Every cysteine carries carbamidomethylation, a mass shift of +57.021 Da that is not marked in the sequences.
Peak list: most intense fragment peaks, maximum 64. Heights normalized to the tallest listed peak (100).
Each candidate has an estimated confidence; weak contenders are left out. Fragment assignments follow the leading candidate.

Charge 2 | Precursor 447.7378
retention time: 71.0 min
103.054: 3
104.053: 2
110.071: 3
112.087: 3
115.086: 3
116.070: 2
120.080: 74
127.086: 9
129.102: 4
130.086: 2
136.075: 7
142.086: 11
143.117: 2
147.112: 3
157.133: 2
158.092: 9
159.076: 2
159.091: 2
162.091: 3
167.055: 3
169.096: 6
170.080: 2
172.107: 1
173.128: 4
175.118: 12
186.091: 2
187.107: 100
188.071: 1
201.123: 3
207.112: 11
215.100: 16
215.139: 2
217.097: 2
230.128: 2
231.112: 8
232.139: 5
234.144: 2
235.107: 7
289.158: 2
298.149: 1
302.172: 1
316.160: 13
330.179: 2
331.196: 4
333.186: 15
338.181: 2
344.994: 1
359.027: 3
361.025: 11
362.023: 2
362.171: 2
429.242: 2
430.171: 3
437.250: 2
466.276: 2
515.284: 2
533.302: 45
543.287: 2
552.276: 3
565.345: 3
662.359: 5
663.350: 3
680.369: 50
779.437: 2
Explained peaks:
  187.107 a2
  120.080 imm F
  680.369 y6
  533.302 y5
  215.100 b2
  333.186 y3
  316.160 y3-NH3
  175.118 y1
  207.112 internal FS-CO
  158.092 y1-NH3
  235.107 internal FS
  232.139 y2
  662.359 y6-H2O
  173.128 internal SI-CO
  201.123 internal SI
  112.087 imm R-NH3
  215.139 internal IT
  779.437 y7
  159.076 internal TG
  429.242 y4-NH3
  217.097 internal FS-H2O
  362.171 b3
  302.172 internal SIT
Top candidate: DVFSITGR
Certainty: secure
Precursor error: +0.4 ppm | Cleavages seen: 6 of 7 | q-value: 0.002 | Precursor neutral mass: 893.461 Da | Peptide ends: one end was not made by the enzyme | Residues the ladder does not order: S4-I5

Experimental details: Taxonomy: Arabidopsis thaliana. Immunoprecipitation-mass spectrometry was used to identify proteins interacting with the receptor-like kinase FERONIA in Arabidopsis, using FER-GFP transgenic plants. A control pull-down was compared with FER-GFP pull-downs at 0 h and 6 h. Protease used: trypsin. Acquisition details: instrument Q Exactive Plus, fragmentation HCD.